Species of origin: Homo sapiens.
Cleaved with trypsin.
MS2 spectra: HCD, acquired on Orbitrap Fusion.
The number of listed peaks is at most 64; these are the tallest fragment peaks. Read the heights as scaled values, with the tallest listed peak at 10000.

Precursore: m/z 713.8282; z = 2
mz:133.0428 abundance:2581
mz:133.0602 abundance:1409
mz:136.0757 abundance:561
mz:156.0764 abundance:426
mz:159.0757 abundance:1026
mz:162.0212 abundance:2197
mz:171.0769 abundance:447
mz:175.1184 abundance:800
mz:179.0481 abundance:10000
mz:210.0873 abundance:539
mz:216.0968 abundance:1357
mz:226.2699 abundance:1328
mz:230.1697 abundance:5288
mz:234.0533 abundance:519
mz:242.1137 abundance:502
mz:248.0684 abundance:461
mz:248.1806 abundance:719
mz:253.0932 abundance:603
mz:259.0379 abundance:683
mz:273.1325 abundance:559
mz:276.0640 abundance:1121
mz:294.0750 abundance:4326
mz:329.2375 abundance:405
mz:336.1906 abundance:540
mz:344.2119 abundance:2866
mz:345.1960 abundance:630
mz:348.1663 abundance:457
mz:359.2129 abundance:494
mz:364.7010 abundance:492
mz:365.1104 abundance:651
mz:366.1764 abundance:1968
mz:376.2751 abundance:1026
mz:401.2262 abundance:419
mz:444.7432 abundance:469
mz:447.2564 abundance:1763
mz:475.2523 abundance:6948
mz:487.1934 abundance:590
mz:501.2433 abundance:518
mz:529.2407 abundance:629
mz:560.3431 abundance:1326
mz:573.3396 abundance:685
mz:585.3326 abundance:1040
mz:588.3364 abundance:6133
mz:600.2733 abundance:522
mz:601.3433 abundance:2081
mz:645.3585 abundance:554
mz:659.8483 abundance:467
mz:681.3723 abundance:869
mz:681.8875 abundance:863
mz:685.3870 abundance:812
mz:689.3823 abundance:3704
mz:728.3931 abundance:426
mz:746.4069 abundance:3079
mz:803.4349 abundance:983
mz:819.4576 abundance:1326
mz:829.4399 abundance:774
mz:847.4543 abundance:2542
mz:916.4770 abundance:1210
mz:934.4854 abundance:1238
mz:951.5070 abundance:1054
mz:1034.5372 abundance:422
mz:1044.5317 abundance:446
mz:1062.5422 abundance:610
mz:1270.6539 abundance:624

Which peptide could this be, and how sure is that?
[TMT6plex]-NMITGTSQADC[Carbamidomethyl]
Reliability: confident, 99%
Other contenders: none in contention

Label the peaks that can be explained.
179.0481	y1
475.2523	b2
588.3364	b3
230.1697	intact tag
294.0750	y2
689.3823	b4
746.4069	b5
344.2119	b1
133.0428	Imm-C(cam)
847.4543	b6
447.2564	a2
216.0968	int. SQ
560.3431	a3
819.4576	a6
934.4854	b7
916.4770	b7-H2O
276.0640	y2-H2O
159.0757	int. TG
829.4399	b6-H2O
365.1104	y3
1062.5422	b8
1044.5317	b8-H2O
728.3931	b5-H2O